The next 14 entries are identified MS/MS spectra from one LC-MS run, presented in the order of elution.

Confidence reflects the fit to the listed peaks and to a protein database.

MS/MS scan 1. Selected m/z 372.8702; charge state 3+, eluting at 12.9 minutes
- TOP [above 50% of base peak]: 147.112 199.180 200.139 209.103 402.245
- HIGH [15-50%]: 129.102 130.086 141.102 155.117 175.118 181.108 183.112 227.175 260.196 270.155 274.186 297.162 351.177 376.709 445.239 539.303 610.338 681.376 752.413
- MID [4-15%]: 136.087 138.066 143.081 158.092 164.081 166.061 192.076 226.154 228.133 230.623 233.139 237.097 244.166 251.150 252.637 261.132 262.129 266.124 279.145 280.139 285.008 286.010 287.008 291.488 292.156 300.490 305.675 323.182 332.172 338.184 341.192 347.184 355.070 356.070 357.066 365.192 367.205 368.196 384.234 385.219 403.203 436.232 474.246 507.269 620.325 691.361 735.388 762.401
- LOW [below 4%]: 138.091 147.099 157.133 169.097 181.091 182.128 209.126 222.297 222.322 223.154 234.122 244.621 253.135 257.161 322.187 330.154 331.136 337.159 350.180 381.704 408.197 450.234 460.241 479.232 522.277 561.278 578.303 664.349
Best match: NIHAAAHQVR (confidence 99%)
Ions assigned: y1+ = 175.118, y2+ = 274.186, y3+ = 402.245, y4+ = 539.303, y4++ = 270.155, y5+ = 610.338, y5++ = 305.675, y6+ = 681.376, y6++ = 341.192, y7+ = 752.413, y7++ = 376.709, y8++ = 445.239, b2+ = 228.133, b3+ = 365.192, b4+ = 436.232, b5+ = 507.269, b6+ = 578.303, y1-NH3+ = 158.092, y2-NH3+ = 257.161, y3-H2O+ = 384.234, y3-NH3+ = 385.219, y4-NH3+ = 522.277, y5-NH3++ = 297.162, y6-NH3+ = 664.349, y7-NH3+ = 735.388, y7-NH3++ = 368.196, b3-H2O+ = 347.184, b6-NH3+ = 561.278, a2+ = 200.139, int HAA = 280.139, int IHA = 322.187, int AHQ = 337.159, int HAAA = 351.177, int AAHQ = 408.197

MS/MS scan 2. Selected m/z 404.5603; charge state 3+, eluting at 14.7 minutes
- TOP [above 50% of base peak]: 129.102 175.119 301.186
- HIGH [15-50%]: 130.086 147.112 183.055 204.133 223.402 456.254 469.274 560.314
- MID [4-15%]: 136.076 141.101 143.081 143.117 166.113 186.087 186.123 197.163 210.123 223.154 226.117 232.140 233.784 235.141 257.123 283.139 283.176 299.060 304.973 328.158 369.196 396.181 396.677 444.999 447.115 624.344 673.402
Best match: KAAGGAVSTPAPGK (confidence 90%)
Ions assigned: y1+ = 147.112, y2+ = 204.133, y3+ = 301.186, y5+ = 469.274, y5++ = 235.141, b6+ = 456.254, y1-H2O+ = 129.102, y1-NH3+ = 130.086, y2-H2O+ = 186.123, y3-H2O+ = 283.176, b8-H2O+ = 624.344, int AA = 143.081, int AGG = 186.087, int APG = 226.117, int AAGG = 257.123

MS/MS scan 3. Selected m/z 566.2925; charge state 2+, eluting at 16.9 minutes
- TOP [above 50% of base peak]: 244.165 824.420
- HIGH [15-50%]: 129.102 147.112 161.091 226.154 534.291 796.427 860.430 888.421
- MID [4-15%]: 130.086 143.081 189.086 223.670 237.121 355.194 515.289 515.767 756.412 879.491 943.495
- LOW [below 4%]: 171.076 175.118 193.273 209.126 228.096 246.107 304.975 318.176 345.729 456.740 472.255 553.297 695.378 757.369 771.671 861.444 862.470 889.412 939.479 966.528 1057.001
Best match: TSGLRPM(+15.99)EPK (confidence 99%)
Ions assigned: y1+ = 147.112, y2+ = 244.165, y8+ = 943.495, y8++ = 472.255, y9++ = 515.767, b2+ = 189.086, b3+ = 246.107, b5+ = 515.289, b8+ = 888.421, y1-H2O+ = 129.102, y1-NH3+ = 130.086, y2-H2O+ = 226.154, y3-H2O+ = 355.194, y5-CH4SO+ = 553.297, y9-CH4SO+ = 966.528, b2-H2O+ = 171.076, b3-H2O+ = 228.096, b7-CH4SO+ = 695.378, b8-CH4SO+ = 824.420, a2+ = 161.091, a8+ = 860.430, p-CH4SO++ = 534.291

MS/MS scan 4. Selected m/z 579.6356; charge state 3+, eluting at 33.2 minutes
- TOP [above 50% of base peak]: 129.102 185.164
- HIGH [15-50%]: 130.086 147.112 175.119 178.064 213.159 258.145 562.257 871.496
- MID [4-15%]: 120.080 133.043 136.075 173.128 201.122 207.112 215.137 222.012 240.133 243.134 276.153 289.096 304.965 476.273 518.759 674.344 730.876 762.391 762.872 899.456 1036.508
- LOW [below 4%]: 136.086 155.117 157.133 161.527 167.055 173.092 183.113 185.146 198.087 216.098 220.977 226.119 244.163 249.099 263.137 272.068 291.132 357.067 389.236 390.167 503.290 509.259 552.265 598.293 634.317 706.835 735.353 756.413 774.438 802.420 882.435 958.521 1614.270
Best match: LVLEM(+15.99)VHHNTASLEK (confidence 99%)
Ions assigned: y1+ = 147.112, y2+ = 276.153, y3+ = 389.236, y4+ = 476.273, y7+ = 762.391, y8+ = 899.456, y9+ = 1036.508, y9++ = 518.759, y13++ = 762.872, b2+ = 213.159, y1-H2O+ = 129.102, y1-NH3+ = 130.086, y2-H2O+ = 258.145, y8-NH3+ = 882.435, y13-CH4SO++ = 730.876, a2+ = 185.164, int TA = 173.092, int SL-CO = 173.128, int SL-H2O = 183.113, int NT-H2O = 198.087, int SL = 201.122, int LE-CO = 215.137, int NT = 216.098, int LE = 243.134, int LEM(+15.99) = 390.167

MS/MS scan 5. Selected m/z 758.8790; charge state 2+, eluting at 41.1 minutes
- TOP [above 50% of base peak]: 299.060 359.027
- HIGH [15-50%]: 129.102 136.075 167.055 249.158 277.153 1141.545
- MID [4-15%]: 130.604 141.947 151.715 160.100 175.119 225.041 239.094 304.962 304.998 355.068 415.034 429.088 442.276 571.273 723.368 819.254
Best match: YLVTGESGHMPAVR (confidence 90%)
Ions assigned: y1+ = 175.119, y4+ = 442.276, y11+ = 1141.545, y11++ = 571.273, b2+ = 277.153, a2+ = 249.158, Y immonium = 136.075

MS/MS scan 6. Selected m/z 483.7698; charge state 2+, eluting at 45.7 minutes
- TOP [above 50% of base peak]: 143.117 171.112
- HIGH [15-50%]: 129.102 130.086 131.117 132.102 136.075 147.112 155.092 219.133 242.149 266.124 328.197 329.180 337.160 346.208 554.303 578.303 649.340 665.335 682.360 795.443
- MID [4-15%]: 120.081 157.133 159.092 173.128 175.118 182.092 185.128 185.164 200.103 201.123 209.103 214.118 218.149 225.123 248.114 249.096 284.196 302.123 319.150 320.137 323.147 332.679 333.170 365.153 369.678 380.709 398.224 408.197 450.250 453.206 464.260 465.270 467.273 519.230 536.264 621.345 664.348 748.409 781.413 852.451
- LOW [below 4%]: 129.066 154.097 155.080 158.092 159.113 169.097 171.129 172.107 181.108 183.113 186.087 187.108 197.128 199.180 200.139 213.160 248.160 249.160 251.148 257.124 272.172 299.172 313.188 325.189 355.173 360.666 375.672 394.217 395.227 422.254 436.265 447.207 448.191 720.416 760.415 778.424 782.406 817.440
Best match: QLHELQAK (confidence 85%)
Ions assigned: y1+ = 147.112, y2+ = 218.149, y3+ = 346.208, b2+ = 242.149, y1-H2O+ = 129.102, y1-NH3+ = 130.086, y2-H2O+ = 200.139, y2-NH3+ = 201.123, y3-H2O+ = 328.197, y3-NH3+ = 329.180, b2-NH3+ = 225.123

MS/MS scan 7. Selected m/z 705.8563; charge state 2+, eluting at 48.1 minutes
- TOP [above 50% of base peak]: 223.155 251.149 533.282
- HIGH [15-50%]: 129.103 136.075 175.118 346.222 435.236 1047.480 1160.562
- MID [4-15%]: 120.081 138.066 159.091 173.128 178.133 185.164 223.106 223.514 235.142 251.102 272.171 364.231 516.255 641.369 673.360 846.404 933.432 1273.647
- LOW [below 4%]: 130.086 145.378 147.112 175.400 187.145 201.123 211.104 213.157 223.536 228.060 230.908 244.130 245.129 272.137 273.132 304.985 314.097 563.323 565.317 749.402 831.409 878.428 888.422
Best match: HLLNSPTDPFNR (confidence 99%)
Ions assigned: y1+ = 175.118, y4+ = 533.282, y7+ = 846.404, y8+ = 933.432, y9+ = 1047.480, y10+ = 1160.562, y11+ = 1273.647, b2+ = 251.149, b3+ = 364.231, b8+ = 878.428, y2-NH3+ = 272.137, y4-NH3+ = 516.255, b3-H2O+ = 346.222, a2+ = 223.155, int PF = 245.129, F immonium = 120.081

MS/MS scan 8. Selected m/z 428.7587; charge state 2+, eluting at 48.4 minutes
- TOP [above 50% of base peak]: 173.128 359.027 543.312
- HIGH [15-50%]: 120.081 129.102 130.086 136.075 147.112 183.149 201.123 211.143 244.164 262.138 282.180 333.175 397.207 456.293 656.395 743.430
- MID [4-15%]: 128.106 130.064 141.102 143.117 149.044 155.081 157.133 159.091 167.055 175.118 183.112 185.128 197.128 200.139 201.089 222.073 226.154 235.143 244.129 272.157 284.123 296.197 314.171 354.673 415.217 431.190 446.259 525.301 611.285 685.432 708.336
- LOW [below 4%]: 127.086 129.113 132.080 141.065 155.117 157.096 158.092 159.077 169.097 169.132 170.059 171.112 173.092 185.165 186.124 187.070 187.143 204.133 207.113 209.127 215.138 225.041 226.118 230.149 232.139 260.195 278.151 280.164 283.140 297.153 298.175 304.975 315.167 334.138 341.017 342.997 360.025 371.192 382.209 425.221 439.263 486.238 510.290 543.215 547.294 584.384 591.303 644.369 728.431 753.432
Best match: ISIPLADK (confidence 99%)
Ions assigned: y1+ = 147.112, y2+ = 262.138, y3+ = 333.175, y4+ = 446.259, y5+ = 543.312, y5++ = 272.157, y6+ = 656.395, y7+ = 743.430, b2+ = 201.123, y1-H2O+ = 129.102, y1-NH3+ = 130.086, y2-H2O+ = 244.129, y3-H2O+ = 315.167, y5-H2O+ = 525.301, b2-H2O+ = 183.112, b3-H2O+ = 296.197, a2+ = 173.128, int LA-CO = 157.133, int AD-CO = 159.077, int IP-CO = 183.149, int LA = 185.128, int AD = 187.070, int IP = 211.143, int SIP-H2O = 280.164, int PLA = 282.180, int SIP = 298.175, int PLAD = 397.207

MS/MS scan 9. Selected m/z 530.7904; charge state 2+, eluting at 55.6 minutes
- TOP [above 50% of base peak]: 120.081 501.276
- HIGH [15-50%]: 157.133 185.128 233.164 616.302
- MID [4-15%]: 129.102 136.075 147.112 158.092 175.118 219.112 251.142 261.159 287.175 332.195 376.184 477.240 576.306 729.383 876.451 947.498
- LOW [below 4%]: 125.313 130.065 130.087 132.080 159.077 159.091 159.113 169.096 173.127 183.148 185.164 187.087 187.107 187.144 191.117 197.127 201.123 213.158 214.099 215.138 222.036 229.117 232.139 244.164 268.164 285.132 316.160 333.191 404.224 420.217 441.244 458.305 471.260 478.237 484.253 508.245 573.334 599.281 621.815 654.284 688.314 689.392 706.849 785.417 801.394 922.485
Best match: LAFIDPATGR (confidence 99%)
Ions assigned: y1+ = 175.118, y2+ = 232.139, y4+ = 404.224, y5+ = 501.276, y5++ = 251.142, y6+ = 616.302, y7+ = 729.383, y8+ = 876.451, y9+ = 947.498, b2+ = 185.128, b3+ = 332.195, y1-NH3+ = 158.092, y3-NH3+ = 316.160, y5-NH3+ = 484.253, y6-NH3+ = 599.281, a2+ = 157.133, int TG = 159.077, int PA = 169.096, int AF-CO = 191.117, int ID-CO = 201.123, int AF = 219.112, int ID = 229.117, int FI-CO = 233.164, int FI = 261.159, int FID = 376.184, F immonium = 120.081

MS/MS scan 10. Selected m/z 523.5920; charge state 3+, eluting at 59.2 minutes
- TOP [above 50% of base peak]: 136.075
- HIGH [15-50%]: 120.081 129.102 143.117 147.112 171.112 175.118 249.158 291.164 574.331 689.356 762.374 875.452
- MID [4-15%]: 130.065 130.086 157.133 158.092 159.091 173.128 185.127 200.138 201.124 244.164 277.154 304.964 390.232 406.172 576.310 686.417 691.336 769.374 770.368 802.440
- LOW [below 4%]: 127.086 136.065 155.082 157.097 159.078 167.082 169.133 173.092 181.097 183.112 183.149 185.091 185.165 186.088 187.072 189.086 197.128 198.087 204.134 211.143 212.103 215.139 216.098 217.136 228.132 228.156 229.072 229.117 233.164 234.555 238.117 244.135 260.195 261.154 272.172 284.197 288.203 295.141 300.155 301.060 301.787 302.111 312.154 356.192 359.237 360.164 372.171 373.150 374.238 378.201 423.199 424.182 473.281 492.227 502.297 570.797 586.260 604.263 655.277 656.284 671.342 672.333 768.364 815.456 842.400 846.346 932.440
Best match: QGGPTYYIDTNALR (confidence 99%)
Ions assigned: y1+ = 175.118, y2+ = 288.203, y3+ = 359.237, y4+ = 473.281, y5+ = 574.331, y6+ = 689.356, y7+ = 802.440, b2+ = 186.088, b6+ = 604.263, y6-H2O+ = 671.342, y6-NH3+ = 672.333, b5-H2O+ = 423.199, b5-NH3+ = 424.182, b6-H2O+ = 586.260, a2+ = 158.092, int GGP = 212.103, Y immonium = 136.075

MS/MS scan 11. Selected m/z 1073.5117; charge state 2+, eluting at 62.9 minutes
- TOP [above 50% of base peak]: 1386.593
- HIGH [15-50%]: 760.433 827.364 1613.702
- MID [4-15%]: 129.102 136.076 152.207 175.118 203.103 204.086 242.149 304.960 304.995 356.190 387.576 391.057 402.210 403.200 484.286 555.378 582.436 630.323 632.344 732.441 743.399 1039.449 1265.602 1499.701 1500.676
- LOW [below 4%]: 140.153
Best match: KYQLNLPSYPDTEC(+57.02)VYR (confidence 90%)
Ions assigned: y1+ = 175.118, y6+ = 827.364, y8+ = 1039.449, y11+ = 1386.593, y12+ = 1499.701, y13+ = 1613.702, b6+ = 760.433, b3-H2O+ = 402.210, b3-NH3+ = 403.200, b5-NH3+ = 630.323, b6-NH3+ = 743.399, a6+ = 732.441, int QL = 242.149, int QLN = 356.190, Y immonium = 136.076

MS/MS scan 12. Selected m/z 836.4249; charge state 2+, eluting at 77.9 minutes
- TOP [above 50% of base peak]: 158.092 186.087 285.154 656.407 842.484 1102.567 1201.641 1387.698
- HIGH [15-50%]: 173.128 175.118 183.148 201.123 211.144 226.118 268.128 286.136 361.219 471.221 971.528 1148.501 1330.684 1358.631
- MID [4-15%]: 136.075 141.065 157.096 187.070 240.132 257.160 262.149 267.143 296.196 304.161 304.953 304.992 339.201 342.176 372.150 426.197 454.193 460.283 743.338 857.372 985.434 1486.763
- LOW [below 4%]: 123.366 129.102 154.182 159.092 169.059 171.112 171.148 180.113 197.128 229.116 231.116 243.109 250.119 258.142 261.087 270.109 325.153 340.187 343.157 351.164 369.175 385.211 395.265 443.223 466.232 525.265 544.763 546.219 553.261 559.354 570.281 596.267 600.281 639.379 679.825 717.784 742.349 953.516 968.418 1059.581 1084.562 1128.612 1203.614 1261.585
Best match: NAVGEVMEWPVVVSR (confidence 99%)
Ions assigned: y1+ = 175.118, y2+ = 262.149, y3+ = 361.219, y4+ = 460.283, y5+ = 559.354, y6+ = 656.407, y7+ = 842.484, y8+ = 971.528, y9+ = 1102.567, y10+ = 1201.641, y11+ = 1330.684, y12+ = 1387.698, y13+ = 1486.763, b2+ = 186.087, b3+ = 285.154, b4+ = 342.176, b5+ = 471.221, b6+ = 570.281, y6-NH3+ = 639.379, y8-H2O+ = 953.516, y9-H2O+ = 1084.562, b2-NH3+ = 169.059, b3-H2O+ = 267.143, b3-NH3+ = 268.128, b4-NH3+ = 325.153, b5-NH3+ = 454.193, b6-NH3+ = 553.261, a2+ = 158.092, a3+ = 257.160, a5+ = 443.223, int VG-CO = 129.102, int VG = 157.096, int AV = 171.112, int GE = 187.070, int PV = 197.128, int EV-CO = 201.123, int EV = 229.116, int VM = 231.116, int ME = 261.087, int VGE = 286.136, int PVV = 296.196, int PVVV = 395.265, W immonium = 159.092

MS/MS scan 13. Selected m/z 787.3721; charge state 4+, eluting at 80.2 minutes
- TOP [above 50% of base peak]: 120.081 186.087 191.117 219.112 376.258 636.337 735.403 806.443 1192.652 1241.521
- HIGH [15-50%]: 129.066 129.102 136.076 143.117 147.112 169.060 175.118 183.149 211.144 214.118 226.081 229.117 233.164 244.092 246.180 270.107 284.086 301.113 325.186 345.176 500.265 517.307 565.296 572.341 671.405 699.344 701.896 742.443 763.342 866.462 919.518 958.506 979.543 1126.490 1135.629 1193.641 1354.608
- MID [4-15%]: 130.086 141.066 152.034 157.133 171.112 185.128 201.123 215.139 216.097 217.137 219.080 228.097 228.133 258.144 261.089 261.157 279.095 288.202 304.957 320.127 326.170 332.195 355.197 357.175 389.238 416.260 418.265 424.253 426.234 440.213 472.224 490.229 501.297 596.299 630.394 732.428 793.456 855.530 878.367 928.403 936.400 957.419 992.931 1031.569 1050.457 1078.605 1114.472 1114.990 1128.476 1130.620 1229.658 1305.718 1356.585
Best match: GQDMETEAHQNKLEEMINELAVAM(+15.99)TAVK (confidence 90%)
Ions assigned: y1+ = 147.112, y2+ = 246.180, y4+ = 418.265, y5+ = 565.296, y6+ = 636.337, y7+ = 735.403, y8+ = 806.443, y9+ = 919.518, b2+ = 186.087, b3+ = 301.113, b16++ = 936.400, b17++ = 992.931, b19++ = 1114.472, y1-H2O+ = 129.102, y1-NH3+ = 130.086, y4-NH3++ = 201.123, y6-CH4SO+ = 572.341, y7-CH4SO+ = 671.405, y8-CH4SO+ = 742.443, y9-CH4SO+ = 855.530, b2-NH3+ = 169.060, b3-NH3+ = 284.086, b24-NH3++ = 1356.585, int AM(+15.99)T = 320.127, int INE = 357.175
Likely also present: GDPLGGVISNYLLEK, charge 2, m/z 787.92; its peaks: b3+ = 270.107, y3+ = 389.238, b5+ = 440.213, b7+ = 596.299, y7+ = 866.462, y8+ = 979.543, y9+ = 1078.605, y10+ = 1135.629, y11+ = 1192.652

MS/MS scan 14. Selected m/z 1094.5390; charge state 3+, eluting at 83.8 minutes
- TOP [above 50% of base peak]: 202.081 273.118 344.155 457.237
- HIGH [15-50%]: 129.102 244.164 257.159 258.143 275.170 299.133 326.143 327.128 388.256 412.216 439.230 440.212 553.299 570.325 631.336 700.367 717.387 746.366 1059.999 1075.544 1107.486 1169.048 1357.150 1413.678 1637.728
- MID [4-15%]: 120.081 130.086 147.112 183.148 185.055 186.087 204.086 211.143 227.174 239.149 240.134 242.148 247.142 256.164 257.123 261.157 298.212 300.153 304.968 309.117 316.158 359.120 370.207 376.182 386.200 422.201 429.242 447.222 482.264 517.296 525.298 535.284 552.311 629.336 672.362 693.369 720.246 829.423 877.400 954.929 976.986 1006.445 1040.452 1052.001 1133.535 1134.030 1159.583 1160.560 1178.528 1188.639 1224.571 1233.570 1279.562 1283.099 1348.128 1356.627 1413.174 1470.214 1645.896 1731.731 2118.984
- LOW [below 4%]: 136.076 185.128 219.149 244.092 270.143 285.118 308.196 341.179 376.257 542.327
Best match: SNAALLFVEAFPIRDPNFTATEMDNEIQK (confidence 99%)
Ions assigned: y1+ = 147.112, y2+ = 275.170, y3+ = 388.256, y4+ = 517.296, y5+ = 631.336, y6+ = 746.366, y7+ = 877.400, y8+ = 1006.445, y9+ = 1107.486, y10+ = 1178.528, y11+ = 1279.562, y14+ = 1637.728, y16++ = 954.929, y18+ = 2118.984, y18++ = 1059.999, y19++ = 1133.535, y20++ = 1169.048, y21++ = 1233.570, y22++ = 1283.099, y23++ = 1356.627, y24++ = 1413.174, b2+ = 202.081, b3+ = 273.118, b4+ = 344.155, b5+ = 457.237, b6+ = 570.325, b7+ = 717.387, y1-H2O+ = 129.102, y1-NH3+ = 130.086, y2-H2O+ = 257.159, y2-NH3+ = 258.143, y20-NH3++ = 1160.560, y21-H2O++ = 1224.571, y23-NH3++ = 1348.128, b2-NH3+ = 185.055, b4-H2O+ = 326.143, b4-NH3+ = 327.128, b5-H2O+ = 439.230, b5-NH3+ = 440.212, b6-H2O+ = 552.311, b6-NH3+ = 553.299, b7-NH3+ = 700.367, a4+ = 316.158, a5+ = 429.242, a6+ = 542.327, int PI-CO = 183.148, int AL = 185.128, int NA = 186.087, int PI = 211.143, int FV-CO = 219.149, int LL = 227.174, int IQ = 242.148, int NE = 244.092, int FV = 247.142, int AAL = 256.164, int NAA = 257.123, int LF = 261.157, int ALL = 298.212, int VEA = 300.153, int NAAL = 370.207, int FVE = 376.182, int FVEA = 447.222, int PIRD = 482.264, F immonium = 120.081, y19++ isotope = 1134.030, y24++ isotope = 1413.678

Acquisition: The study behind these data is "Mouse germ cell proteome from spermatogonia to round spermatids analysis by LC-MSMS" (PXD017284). Organism of origin: Mus musculus. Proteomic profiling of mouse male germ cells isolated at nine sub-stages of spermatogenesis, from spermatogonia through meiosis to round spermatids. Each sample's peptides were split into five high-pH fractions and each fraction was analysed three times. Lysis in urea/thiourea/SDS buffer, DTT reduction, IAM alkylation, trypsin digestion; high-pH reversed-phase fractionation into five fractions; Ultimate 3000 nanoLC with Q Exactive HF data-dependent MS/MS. Conditions of this sample: material: male germ cells; fraction: fraction 3. Digestion: trypsin. Fragmentation by HCD; spectra measured on Q Exactive HF.